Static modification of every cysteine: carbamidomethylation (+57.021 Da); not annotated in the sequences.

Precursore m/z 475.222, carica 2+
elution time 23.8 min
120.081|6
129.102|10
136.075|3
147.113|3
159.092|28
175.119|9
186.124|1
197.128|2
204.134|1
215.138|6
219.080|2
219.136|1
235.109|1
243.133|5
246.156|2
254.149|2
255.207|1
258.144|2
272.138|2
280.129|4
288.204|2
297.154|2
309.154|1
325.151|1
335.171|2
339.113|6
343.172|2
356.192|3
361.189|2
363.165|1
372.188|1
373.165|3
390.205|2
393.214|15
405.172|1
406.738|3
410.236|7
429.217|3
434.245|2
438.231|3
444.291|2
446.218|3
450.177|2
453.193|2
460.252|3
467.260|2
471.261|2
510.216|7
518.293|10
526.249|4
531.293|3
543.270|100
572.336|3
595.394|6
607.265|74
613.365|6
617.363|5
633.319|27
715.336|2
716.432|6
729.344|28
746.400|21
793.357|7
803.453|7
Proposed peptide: GVWPGM(+15.99)MR
Probability: 50%
Could also be: GVWPGMM(+15.99)R, probability 50%
The doubt is over which residue is modified.
Protein match: Acetyl-coenzyme A synthetase (CHLRE_07g353450v5, A8JFR9)
Location: 488-495
Observed mass: 948.429 Da
Annotated peaks (best match): 543.27 = y5-CH4SO, 607.27 = y5, 729.34 = y6-CH4SO, 159.09 = imm W, 129.10 = a2, 175.12 = y1, 510.22 = y4, 793.36 = y6, 446.22 = y4-CH4SO, 453.19 = y3, 343.17 = b3

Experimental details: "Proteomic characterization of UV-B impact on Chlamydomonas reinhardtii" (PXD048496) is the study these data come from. Taxon: Chlamydomonas reinhardtii. Cells disrupted with glass beads; membrane-enriched pellet solubilized in SDS/Laemmli, stacked in NuPAGE gel, in-gel trypsin digestion; nanoLC-MS/MS on a C18 column with 120-min gradient, Q Exactive HF, label-free. The sample: material: cells, membrane-enriched pellet; treatment: UV-B; time: 16 h; medium: High Salt Medium. The digesting enzyme was trypsin. Data were collected on Q Exactive HF.